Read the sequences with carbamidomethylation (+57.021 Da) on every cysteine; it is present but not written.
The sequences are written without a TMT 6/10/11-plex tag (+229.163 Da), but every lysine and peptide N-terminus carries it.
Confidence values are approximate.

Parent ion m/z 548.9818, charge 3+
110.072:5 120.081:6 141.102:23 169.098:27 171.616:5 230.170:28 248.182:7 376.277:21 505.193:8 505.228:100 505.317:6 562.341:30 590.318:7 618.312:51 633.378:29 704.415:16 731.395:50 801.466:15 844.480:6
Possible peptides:
#1 CDILIPAAGEK, probability 0.99
PTMs: only the fixed ones
Mass error: -5.3 ppm
Cleavages seen: 9 of 10
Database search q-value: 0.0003
From protein: glutamate dehydrogenase [NAD(P)(+)] (glud1b, Q6P3L9)
Residues: 360-370
Taxon: Danio rerio
Measured neutral mass: 1643.924 Da
Residues the ladder does not order: C1-D2
What each peak is: 376.277 = y1; 505.317 = y2; 562.341 = y3; 633.378 = y4; 704.415 = y5; 801.466 = y6; 505.228 = b2; 618.312 = b3; 731.395 = b4; 844.480 = b5; 590.318 = a3; 141.102 = PA-28 internal; 169.098 = PA internal; 230.170 = whole tag

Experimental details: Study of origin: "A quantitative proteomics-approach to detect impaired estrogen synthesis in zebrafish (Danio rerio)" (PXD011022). Biological source: Danio rerio. Sample details: material: liver; time: 21 days exposure. Digestion enzyme: trypsin. Acquisition was done on Q Exactive.